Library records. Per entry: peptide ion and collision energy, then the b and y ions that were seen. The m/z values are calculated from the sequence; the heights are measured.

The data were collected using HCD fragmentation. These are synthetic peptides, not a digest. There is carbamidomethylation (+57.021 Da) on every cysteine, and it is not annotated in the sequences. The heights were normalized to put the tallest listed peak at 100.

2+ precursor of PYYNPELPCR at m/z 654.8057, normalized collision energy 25
175.119 2 y1
261.123 44 b2
386.195 8 y6++
424.187 21 b3
432.202 24 y3
443.216 2 y7++
524.748 2 y8++
538.230 32 b4
545.286 9 y4
606.279 2 y9++
635.282 2 b5
674.329 5 y5
764.325 3 b6
771.382 100 y6
877.409 6 b7
885.425 38 y7
1048.488 62 y8
1211.551 12 y9

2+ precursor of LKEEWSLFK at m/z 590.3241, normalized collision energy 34
147.113 38 y1
242.186 24 b2
294.181 49 y2
371.229 13 b3
387.195 3 b6++
407.265 17 y3
494.297 24 y4
500.271 5 b4
533.782 63 y8++
680.377 26 y5
686.351 4 b5
773.383 12 b6
809.419 27 y6
886.467 9 b7
938.462 100 y7
1033.535 3 b8
1066.557 13 y8

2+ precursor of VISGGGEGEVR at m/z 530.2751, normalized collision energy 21
213.160 47 b2
274.187 2 y2
300.192 7 b3
424.199 18 y9++
460.251 3 y4
480.741 7 y10++
589.294 1 y5
600.299 1 b7
646.315 3 y6
703.337 5 y7
760.358 11 y8
847.390 100 y9
960.474 2 y10

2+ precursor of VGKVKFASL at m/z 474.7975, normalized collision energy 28
132.102 26 y1
157.097 10 b2
219.134 46 y2
285.192 14 b3
290.171 3 y3
365.734 7 b7++
384.261 20 b4
396.753 47 y7++
409.250 20 b8++
425.263 100 y8++
437.239 6 y4
512.355 4 b5
565.334 24 y5
659.424 5 b6
664.403 38 y6
730.461 16 b7
792.498 9 y7
817.493 10 b8
849.519 25 y8

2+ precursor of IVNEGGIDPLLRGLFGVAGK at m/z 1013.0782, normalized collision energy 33
147.113 10 y1
204.134 26 y2
213.160 19 b2
275.171 41 y3
327.203 21 b3
374.240 5 y4
431.261 19 y5
456.245 10 b4
513.267 3 b5
570.288 9 b6
578.330 15 y6
614.382 25 y12++
667.875 1 b13++
671.896 3 y13++
683.372 4 b7
691.414 1 y7
748.435 9 y8
756.948 4 y15++
785.459 14 y16++
798.399 12 b8
826.462 3 b16++
849.981 7 y17++
904.536 9 y9
907.002 29 y18++
956.536 10 y19++
1008.536 1 b10
1017.620 6 y10
1130.704 3 y11
1227.757 100 y12
1277.721 4 b12
1342.784 20 y13
1447.827 4 b14
1455.868 3 y14
1512.890 4 y15
1569.911 12 y16
1594.895 2 b15
1651.917 1 b16
1698.954 3 y17
1750.985 1 b17
1812.997 1 y18
1822.022 1 b18

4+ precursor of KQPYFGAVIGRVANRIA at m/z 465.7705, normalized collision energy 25
257.161 1 b2
323.870 5 y9+++
332.676 2 b5++
354.214 2 b3
356.893 12 y10+++
361.187 5 b6++
380.572 1 y11+++
396.706 5 b7++
428.759 42 y8++
446.240 2 b8++
448.602 3 y13+++
485.301 100 y9++
517.277 27 b4
534.835 60 y10++
570.354 22 y11++
598.865 71 y12++
664.345 5 b5
672.399 9 y13++
721.367 14 b6
792.404 19 b7
891.472 5 b8

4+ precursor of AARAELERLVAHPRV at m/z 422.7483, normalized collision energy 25
118.086 1 y1
186.124 11 y3++
254.653 5 y4++
274.187 1 y2
316.535 3 y8+++
371.240 89 y3
396.248 1 y7++
397.244 10 y10+++
439.918 30 b12+++
440.258 21 y11+++
449.249 3 b8++
463.937 1 y12+++
499.262 6 b5
505.791 4 b9++
508.299 4 y4
515.971 2 y13+++
538.820 1 y9++
539.650 6 y14+++
555.325 11 b10++
579.336 2 y5
590.844 100 b11++
595.362 2 y10++
659.373 8 b12++
659.883 4 y11++

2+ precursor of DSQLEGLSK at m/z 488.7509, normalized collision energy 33
147.113 96 y1
203.066 41 b2
234.145 77 y2
267.150 2 y5++
331.125 29 b3
347.229 11 y3
387.721 3 y7++
404.250 69 y4
431.237 12 y8++
444.209 7 b4
533.293 83 y5
646.377 100 y6
774.436 20 y7